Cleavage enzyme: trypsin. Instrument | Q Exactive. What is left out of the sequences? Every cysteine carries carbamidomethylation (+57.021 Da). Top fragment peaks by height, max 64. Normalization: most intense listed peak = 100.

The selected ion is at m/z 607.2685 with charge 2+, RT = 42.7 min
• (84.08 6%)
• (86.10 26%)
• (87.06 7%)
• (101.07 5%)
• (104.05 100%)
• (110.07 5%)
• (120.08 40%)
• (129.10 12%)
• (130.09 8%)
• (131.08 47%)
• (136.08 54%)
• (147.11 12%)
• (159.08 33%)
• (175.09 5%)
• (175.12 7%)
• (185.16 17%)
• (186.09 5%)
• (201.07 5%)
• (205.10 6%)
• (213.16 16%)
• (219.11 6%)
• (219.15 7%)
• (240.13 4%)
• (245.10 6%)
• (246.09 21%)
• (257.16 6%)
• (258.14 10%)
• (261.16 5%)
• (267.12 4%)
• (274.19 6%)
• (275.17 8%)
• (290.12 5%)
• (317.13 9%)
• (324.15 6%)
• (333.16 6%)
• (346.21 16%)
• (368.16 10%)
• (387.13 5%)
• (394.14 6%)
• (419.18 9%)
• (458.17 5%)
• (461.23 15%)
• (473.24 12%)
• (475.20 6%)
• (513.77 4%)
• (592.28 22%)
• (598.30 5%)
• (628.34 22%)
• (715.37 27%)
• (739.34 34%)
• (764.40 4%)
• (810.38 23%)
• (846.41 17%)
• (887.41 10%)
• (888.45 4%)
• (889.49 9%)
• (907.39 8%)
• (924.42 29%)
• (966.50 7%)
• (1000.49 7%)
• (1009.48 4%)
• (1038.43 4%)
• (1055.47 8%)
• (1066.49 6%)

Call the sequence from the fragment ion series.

The precursor ion (m/z 607.2685, charge 2+) has a neutral mass of 1212.522 Da.

The y ions, taken from the C-terminus, build up from water plus a proton (19.018):
y1 147.11: +128.09 = K
y2 275.17: +128.06 = Q
y3 346.21: +71.04 = A
y4 461.23: +115.02 = D
y5 592.28: +131.05 = M
y6 739.34: +147.06 = F
y7 810.38: +71.04 = A
y8 924.42: +114.04 = N
y9 1055.47: +131.05 = M
What remains between the final y ion and the whole peptide (MH+)? 158.06 = possibly A + S, or G + T

b ions in order from the N-terminus, measured from a proton (1.007):
b2 159.08: +158.07 = possibly A + S, or G + T
b3 290.12: +131.04 = M
b5 475.20: +185.08 = possibly A + N, or G + Q

Putting the steps together: (158.07 Da)MNAFMDAQK. This is not a full sequence.

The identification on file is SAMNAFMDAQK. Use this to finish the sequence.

158.07: SA, 158.069 by calculation
Calculated mass 1212.527 Da; observed 1212.522 Da.

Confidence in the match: 99%
Labelled peaks:
84.08	imm(K-NH3)
87.06	imm(N)
101.07	imm(Q)
104.05	imm(M)
120.08	imm(F)
129.10	y1-H2O
130.09	y1-NH3
131.08	a2
147.11	y1
159.08	b2
186.09	int(NA)
219.11	int(AF)
246.09	int(MN)
257.16	y2-H2O
258.14	y2-NH3
275.17	y2
290.12	b3
317.13	int(AMN)
333.16	int(NAF)
346.21	y3
387.13	b4-NH3
394.14	int(FMD)
458.17	b5-NH3
461.23	y4
475.20	b5
592.28	y5
739.34	y6
810.38	y7
907.39	y8-NH3
924.42	y8
1038.43	y9-NH3
1055.47	y9